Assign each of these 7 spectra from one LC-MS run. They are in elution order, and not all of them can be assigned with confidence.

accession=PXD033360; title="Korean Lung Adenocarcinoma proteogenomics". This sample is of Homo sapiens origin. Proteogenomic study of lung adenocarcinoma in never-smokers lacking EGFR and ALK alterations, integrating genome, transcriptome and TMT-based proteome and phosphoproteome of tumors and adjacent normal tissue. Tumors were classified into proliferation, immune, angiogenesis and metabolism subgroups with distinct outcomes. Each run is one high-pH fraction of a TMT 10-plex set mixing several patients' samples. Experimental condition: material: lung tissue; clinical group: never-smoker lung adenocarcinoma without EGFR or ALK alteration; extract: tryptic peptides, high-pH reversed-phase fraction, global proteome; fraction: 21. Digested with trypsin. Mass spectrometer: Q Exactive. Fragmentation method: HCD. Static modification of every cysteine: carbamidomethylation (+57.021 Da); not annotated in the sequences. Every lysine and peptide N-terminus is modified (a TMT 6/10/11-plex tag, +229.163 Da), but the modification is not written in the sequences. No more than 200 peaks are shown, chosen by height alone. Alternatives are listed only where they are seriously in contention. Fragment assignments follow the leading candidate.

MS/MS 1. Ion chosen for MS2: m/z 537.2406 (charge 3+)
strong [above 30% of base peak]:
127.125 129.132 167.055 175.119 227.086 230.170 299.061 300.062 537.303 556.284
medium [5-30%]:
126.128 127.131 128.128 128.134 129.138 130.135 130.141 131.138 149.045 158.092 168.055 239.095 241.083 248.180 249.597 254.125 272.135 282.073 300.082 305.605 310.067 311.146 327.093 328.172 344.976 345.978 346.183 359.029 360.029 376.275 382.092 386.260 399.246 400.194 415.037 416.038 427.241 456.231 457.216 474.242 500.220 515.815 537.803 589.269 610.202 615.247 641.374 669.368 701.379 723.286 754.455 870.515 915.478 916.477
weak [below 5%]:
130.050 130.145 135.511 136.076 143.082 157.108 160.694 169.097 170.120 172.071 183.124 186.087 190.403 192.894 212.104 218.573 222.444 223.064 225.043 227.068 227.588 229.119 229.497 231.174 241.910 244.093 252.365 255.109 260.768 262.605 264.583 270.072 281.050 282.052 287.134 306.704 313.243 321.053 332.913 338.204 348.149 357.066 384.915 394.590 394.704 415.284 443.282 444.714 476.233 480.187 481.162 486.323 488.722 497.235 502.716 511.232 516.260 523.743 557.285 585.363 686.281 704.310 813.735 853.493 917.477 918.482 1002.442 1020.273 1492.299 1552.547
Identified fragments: -
Top candidate: no reliable match

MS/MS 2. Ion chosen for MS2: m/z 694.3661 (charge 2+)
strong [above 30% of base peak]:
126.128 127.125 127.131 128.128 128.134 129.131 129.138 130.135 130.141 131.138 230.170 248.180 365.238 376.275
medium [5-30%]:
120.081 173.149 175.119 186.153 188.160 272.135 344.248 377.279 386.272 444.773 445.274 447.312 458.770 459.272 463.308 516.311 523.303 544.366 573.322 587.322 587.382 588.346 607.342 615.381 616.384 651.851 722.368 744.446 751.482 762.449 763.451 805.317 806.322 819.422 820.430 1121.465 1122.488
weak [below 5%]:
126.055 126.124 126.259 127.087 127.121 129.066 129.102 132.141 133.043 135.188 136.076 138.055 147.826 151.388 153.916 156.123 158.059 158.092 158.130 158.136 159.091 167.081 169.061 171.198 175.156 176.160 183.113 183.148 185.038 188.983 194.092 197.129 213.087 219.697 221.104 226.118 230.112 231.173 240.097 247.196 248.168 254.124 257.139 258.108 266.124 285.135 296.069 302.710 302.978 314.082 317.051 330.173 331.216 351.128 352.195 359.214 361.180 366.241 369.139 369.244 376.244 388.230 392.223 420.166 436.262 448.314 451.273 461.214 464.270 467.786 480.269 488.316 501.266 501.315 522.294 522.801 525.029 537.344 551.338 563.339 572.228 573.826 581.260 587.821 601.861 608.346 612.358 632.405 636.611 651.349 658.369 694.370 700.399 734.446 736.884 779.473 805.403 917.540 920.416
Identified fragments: -
Top candidate: none found

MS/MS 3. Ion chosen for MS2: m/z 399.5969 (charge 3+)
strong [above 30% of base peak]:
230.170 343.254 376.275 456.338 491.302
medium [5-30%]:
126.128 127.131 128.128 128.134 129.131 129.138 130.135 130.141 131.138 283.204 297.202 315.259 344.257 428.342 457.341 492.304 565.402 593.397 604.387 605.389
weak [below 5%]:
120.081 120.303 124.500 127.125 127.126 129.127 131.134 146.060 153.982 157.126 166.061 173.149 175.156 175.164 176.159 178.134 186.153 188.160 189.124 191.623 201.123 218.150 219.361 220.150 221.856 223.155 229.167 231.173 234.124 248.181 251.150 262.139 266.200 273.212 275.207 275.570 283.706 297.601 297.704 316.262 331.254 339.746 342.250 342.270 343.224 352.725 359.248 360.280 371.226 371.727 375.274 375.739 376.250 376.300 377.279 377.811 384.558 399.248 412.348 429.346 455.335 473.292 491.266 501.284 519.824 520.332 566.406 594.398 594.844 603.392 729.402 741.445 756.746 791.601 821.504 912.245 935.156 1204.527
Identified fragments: -
Top candidate: unassigned

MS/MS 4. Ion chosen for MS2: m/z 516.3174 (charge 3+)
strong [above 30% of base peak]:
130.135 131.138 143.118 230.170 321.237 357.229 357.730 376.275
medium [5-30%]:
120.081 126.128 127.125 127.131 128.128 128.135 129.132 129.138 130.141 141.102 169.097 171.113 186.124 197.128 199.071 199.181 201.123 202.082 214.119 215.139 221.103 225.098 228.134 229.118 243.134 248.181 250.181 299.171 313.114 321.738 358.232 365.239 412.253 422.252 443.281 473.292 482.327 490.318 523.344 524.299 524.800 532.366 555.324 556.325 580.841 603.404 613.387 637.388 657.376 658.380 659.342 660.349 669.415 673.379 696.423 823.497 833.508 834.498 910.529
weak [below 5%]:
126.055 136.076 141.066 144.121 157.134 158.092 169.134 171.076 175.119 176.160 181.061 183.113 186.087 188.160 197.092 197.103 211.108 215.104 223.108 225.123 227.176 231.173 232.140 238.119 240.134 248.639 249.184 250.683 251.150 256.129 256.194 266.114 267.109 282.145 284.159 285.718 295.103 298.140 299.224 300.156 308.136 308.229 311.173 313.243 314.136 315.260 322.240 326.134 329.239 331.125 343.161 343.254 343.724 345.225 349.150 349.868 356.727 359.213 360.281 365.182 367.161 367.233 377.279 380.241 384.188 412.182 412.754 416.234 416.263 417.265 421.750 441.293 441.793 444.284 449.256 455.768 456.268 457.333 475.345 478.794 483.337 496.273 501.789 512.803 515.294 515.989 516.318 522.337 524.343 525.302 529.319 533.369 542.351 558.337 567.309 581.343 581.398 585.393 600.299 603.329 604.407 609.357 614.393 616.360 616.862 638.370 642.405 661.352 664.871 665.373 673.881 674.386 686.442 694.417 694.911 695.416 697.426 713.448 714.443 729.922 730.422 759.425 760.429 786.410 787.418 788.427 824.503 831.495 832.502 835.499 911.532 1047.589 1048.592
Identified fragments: -
Top candidate: none found

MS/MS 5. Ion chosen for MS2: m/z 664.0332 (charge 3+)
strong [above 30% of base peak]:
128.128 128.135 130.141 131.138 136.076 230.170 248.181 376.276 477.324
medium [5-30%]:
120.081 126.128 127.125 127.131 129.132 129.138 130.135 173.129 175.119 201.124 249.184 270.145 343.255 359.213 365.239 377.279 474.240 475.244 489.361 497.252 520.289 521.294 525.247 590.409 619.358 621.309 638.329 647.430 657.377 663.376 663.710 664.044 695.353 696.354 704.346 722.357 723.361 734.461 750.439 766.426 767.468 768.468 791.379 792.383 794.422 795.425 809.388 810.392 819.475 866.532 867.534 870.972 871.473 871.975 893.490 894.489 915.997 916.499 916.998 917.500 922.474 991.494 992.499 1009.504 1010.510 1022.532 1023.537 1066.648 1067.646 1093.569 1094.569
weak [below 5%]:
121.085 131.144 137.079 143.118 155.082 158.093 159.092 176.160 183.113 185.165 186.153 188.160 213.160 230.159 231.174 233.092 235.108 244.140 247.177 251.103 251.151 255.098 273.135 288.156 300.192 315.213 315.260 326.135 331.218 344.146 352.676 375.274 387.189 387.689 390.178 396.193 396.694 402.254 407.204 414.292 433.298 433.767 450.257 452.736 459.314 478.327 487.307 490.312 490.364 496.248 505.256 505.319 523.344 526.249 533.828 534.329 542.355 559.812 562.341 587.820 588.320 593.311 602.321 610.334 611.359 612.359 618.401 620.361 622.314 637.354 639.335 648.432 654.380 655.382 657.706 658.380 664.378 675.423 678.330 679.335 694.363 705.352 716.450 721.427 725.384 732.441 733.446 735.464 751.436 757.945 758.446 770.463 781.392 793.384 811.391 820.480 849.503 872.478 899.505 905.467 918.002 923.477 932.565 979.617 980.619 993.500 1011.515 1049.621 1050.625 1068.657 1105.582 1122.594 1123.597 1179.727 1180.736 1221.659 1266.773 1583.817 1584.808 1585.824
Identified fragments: -
Top candidate: no confident match

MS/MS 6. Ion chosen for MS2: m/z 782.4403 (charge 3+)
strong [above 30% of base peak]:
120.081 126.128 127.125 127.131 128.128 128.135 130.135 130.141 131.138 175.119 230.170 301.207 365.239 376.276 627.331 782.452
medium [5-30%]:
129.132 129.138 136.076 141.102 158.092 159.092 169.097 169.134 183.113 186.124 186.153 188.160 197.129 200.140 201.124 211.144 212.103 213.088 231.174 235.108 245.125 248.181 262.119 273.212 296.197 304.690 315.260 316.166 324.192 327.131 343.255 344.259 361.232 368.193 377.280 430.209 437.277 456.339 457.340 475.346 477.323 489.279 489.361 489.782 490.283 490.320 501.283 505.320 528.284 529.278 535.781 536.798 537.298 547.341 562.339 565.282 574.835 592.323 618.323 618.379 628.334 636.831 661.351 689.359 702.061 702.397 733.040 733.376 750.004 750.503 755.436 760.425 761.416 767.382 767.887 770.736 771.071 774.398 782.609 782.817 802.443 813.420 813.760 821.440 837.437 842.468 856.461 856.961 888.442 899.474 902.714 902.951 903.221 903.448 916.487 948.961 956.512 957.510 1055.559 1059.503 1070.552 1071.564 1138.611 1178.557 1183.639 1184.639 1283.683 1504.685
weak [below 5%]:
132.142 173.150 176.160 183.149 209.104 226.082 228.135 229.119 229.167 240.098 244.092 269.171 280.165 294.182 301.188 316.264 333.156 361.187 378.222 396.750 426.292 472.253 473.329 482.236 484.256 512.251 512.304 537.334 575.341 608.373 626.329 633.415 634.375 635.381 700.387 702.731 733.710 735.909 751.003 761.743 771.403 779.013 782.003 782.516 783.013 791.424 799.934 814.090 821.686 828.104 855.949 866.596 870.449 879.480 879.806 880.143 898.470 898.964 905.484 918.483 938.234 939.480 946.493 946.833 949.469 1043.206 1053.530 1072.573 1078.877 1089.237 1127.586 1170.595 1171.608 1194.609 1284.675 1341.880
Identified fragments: -
Top candidate: unassigned

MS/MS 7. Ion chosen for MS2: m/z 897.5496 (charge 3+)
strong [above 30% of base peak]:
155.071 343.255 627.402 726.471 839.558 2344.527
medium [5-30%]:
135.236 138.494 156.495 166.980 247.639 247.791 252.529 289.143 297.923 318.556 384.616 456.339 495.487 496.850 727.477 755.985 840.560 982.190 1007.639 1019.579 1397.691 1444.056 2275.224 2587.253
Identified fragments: -
Top candidate: none found